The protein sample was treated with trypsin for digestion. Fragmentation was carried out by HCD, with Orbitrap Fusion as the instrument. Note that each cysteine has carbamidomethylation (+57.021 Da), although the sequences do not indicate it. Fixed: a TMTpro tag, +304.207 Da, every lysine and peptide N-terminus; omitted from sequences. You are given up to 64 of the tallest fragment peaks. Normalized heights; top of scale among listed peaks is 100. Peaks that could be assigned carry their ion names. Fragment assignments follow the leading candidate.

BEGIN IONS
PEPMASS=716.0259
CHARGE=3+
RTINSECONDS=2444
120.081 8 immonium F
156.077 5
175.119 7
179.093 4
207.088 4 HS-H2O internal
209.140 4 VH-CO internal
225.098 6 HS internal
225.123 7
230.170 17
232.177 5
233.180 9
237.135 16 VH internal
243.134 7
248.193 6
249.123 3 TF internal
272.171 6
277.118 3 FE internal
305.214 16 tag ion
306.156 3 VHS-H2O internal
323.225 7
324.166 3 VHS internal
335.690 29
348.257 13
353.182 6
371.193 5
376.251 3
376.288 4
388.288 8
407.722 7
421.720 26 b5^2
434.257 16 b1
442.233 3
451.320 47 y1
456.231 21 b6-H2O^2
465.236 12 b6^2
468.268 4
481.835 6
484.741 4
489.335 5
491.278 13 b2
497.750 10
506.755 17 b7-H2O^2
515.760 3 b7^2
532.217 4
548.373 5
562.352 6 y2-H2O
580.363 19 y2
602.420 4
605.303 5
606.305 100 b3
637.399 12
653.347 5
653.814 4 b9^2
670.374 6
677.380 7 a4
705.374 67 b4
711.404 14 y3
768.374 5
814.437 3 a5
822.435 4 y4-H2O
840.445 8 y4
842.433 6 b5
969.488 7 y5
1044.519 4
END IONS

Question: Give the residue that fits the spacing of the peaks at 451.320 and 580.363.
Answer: Taking the difference yields 129.043, in agreement with glutamate (E), residue mass 129.043.

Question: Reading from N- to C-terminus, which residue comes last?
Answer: Lysine [K].

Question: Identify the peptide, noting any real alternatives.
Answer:
1) EGDVHSTFEEMEK (prob. 99%)

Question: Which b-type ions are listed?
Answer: b1, b2, b3, b4, b5, b6, b7 and b9.